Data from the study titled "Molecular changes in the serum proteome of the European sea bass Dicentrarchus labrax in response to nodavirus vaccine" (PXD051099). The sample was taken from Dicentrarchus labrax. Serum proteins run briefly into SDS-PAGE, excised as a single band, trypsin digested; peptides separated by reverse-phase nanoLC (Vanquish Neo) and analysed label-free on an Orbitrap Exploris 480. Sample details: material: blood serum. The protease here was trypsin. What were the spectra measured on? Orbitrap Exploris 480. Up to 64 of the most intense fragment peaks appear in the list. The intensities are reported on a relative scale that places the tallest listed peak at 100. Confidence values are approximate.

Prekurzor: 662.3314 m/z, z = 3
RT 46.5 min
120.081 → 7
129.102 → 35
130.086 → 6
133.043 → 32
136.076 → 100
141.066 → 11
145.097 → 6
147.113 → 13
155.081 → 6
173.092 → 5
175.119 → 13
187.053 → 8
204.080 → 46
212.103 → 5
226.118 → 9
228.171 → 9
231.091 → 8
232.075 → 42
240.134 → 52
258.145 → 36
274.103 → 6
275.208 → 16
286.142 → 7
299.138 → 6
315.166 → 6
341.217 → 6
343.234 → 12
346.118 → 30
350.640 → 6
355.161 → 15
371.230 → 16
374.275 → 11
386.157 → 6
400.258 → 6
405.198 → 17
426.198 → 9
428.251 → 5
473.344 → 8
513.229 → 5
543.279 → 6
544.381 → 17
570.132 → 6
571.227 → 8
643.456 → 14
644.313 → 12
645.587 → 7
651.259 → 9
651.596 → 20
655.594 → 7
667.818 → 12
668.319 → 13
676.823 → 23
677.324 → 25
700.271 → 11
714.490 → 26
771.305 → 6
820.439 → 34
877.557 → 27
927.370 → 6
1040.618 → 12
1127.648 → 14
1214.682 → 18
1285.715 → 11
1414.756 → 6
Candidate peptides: {"C[Carbamidomethyl]ANPGAEASSYYAVAVVKK": "99%"}
Modifications: carbamidomethylation on C1; Precursor mass error: -0.0 ppm; Cleavages seen: 15 of 18; From protein: Serotransferrin (A0A8C4EL87); Location: 451-469
Assigned peaks:
mz,ion
129.102,y1-18
130.086,y1-17
133.043,a1
136.076,imm(Y)
147.113,y1
155.081,int. PG
204.080,a2
212.103,int. NP
226.118,int. PGA
228.171,int. VK
232.075,b2
275.208,y2
341.217,int. AVAV
346.118,b3
355.161,int. PGAE
374.275,y3
426.198,int. PGAEA
473.344,y4
513.229,int. PGAEAS
544.381,y5
571.227,b6
643.456,y6
700.271,b7
714.490,y7
771.305,b8
820.439,y16^2
877.557,y8
927.370,b10-18
1040.618,y9
1127.648,y10
1214.682,y11
1285.715,y12
1414.756,y13